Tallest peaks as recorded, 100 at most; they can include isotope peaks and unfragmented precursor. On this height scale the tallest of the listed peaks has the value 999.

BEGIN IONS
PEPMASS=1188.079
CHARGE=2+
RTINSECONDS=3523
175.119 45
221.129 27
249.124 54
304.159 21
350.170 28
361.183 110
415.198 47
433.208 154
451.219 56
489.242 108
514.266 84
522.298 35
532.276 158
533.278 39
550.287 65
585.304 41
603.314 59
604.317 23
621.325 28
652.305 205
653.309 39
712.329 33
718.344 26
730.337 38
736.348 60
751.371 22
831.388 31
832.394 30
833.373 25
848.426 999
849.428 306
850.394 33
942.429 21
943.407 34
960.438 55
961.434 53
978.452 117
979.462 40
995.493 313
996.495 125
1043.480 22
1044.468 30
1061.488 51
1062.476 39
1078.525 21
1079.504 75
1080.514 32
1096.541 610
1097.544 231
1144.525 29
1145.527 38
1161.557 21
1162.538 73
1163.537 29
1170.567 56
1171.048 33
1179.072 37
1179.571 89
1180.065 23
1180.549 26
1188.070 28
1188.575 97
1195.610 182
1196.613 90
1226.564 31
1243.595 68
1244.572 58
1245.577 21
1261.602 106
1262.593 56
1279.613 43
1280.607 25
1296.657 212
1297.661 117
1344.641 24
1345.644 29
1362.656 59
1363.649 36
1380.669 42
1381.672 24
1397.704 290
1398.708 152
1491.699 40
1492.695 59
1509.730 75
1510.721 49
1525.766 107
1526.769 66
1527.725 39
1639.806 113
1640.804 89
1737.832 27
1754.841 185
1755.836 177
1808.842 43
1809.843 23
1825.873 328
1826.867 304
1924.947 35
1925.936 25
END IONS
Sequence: TFTTVADNQTTVTFPVYQGER (firm, 99%)
Modified residues: none
Molecular formula: C105H159N27O36
Monoisotopic mass: 2374.1441 Da
Backbone bonds with an ion: 19 of 20
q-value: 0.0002
Annotated peaks: y1 +R = 175.119, y2 +E = 304.159, y3 +G = 361.183, y4 +Q = 489.242, y5 +Y = 652.305, y6 +V = 751.371, y7 +P = 848.426, y8 +F = 995.493, y9 +T = 1096.541, y10 +V = 1195.610, y11 +T = 1296.657, y12 +T = 1397.704, y13 +Q = 1525.766, y14 +N = 1639.806, y15 +D = 1754.841, y16 +A = 1825.873, y17 +V = 1924.947, b2 +TF = 249.124, b3 +T = 350.170, b4 +T = 451.219, b5 +V = 550.287, b6 +A = 621.325, b7 +D = 736.348, b8 +N = 850.394, b9 +Q = 978.452, b10 +T = 1079.504, b11 +T = 1180.549, b12 +V = 1279.613, b13 +T = 1380.669, b14 +F = 1527.725, y9-18 = 1078.525, y16-17 = 1808.842, b4-18 = 433.208, b5-18 = 532.276, b6-18 = 603.314, b7-18 = 718.344, b8-17 = 833.373, b9-18 = 960.438, b10-18 = 1061.488, b10-17 = 1062.476, b11-18 = 1162.538, b12-18 = 1261.602, b13-18 = 1362.656, b14-18 = 1509.730, a2 = 221.129, prec-18^2+ = 1179.072, prec-17^2+ = 1179.571, b5-18 isotope = 533.278, b6-18 isotope = 604.317, y5 isotope = 653.309, y7 isotope = 849.428, b9-18 isotope = 961.434, b9 isotope = 979.462, y8 isotope = 996.495, b10 isotope = 1080.514, y9 isotope = 1097.544, b11-18 isotope = 1163.537, prec-17^2+ isotope = 1180.065, y10 isotope = 1196.613, b12 isotope = 1280.607, y11 isotope = 1297.661, b13-18 isotope = 1363.649, b13 isotope = 1381.672, y12 isotope = 1398.708, b14-18 isotope = 1510.721, y13 isotope = 1526.769, y14 isotope = 1640.804, y15 isotope = 1755.836, y16-17 isotope = 1809.843, y16 isotope = 1826.867, y17 isotope = 1925.936

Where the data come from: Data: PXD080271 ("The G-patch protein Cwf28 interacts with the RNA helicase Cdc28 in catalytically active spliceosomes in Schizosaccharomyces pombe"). Origin (species): Schizosaccharomyces pombe. Proteins were proteolysed with trypsin. Which instrument and fragmentation? LTQ Orbitrap Elite and HCD.